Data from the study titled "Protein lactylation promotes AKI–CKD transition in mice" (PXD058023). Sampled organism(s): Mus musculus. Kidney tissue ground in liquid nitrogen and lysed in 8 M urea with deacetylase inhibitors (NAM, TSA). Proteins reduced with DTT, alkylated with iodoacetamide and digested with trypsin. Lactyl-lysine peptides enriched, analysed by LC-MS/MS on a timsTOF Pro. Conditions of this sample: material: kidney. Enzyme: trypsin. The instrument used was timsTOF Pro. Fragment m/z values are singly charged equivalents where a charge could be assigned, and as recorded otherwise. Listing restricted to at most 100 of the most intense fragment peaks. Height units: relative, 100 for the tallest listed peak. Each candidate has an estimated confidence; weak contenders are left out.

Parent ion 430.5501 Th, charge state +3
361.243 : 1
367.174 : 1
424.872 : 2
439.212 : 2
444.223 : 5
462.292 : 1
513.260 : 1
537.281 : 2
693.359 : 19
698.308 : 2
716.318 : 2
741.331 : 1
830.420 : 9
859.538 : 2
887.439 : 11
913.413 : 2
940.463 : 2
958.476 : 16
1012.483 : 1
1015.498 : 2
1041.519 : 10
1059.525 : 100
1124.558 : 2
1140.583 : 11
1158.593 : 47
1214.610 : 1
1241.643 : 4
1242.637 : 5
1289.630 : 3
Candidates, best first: {"MVTAGHAC[Carbamidomethyl]TK[hydroxyisobutyryl]K": "90%"}
Modified residues: carbamidomethylation on C8 and hydroxyisobutyrylation on K10
Chemical formula: C53H92N16O17S2
Precursor mass error: +1.3 ppm
Share of listed intensity explained: 90%
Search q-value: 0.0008
From protein: Fructose-bisphosphate aldolase B (Aldob, Q91Y97)
Neutral mass: 1288.628 Da
Specificity: one end was not made by the enzyme
Ions assigned:
y2	361.243
y3	462.292
y5	693.359
y6	830.420
y7	887.439
y7++	444.223
y8	958.476
y9	1059.525
y10	1158.593
y8-H2O	940.463
y9-H2O	1041.519
y10-H2O	1140.583
parent-NH3+++	424.872
parent	1289.630
internal TAGH	367.174